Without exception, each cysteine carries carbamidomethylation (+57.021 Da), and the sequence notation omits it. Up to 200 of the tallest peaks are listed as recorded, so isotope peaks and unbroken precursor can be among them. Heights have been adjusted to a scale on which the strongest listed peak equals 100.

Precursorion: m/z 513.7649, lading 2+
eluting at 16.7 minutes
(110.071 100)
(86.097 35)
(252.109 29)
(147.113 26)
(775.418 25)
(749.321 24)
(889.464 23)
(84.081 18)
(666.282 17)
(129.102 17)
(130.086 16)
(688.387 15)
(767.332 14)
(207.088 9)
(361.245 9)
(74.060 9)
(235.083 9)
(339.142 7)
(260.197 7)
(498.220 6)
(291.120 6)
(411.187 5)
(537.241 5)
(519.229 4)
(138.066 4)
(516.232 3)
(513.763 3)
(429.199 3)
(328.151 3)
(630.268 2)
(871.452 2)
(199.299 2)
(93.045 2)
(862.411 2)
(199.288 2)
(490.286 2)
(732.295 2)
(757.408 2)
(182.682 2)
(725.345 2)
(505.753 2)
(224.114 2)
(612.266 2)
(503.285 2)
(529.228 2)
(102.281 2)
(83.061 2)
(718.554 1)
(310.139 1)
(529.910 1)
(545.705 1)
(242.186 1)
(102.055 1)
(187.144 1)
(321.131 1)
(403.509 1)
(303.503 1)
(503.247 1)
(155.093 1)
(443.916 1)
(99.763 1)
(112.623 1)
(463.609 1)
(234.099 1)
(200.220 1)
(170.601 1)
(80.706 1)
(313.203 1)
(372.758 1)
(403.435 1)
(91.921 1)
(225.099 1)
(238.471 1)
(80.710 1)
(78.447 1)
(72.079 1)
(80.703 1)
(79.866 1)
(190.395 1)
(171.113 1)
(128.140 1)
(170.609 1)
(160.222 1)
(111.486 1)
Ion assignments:
mz,ion
147.113,y1
260.197,y2
361.245,y3
490.286,y4
688.387,y6
775.418,y7
889.464,y8
252.109,b2
339.142,b3
537.241,b5
666.282,b6
767.332,b7
129.102,y1-H2O
130.086,y1-NH3
242.186,y2-H2O
757.408,y7-H2O
871.452,y8-H2O
234.099,b2-H2O
235.083,b2-NH3
321.131,b3-H2O
519.229,b5-H2O
749.321,b7-H2O
862.411,b8-H2O
224.114,a2
513.763,precursor++
310.139,internal PTE-H2O
328.151,internal PTE
429.199,internal PTET
74.060,immonium T
84.081,immonium K-NH3
86.097,immonium L/I
102.055,immonium E
110.071,immonium H
Best hit: HNSPTETIK 0.99
Modifications: none | Chemical formula: C43H71N13O16 | Calculated mass: 1025.5142 Da | Mass error: +1.0 ppm | Explained intensity: 83% | Source protein: Putative heat shock protein 70 (Hsp70)-interacting protein (G4VMR7) | Location: 232-240 | Organism: Schistosoma mansoni | Order not fixed by the main ion series: P4-T5

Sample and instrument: The analysed material came from Schistosoma mansoni. The sample: material: esophageal fragment; time: adult, 45 days after mouse infection. The proteins underwent trypsin digestion.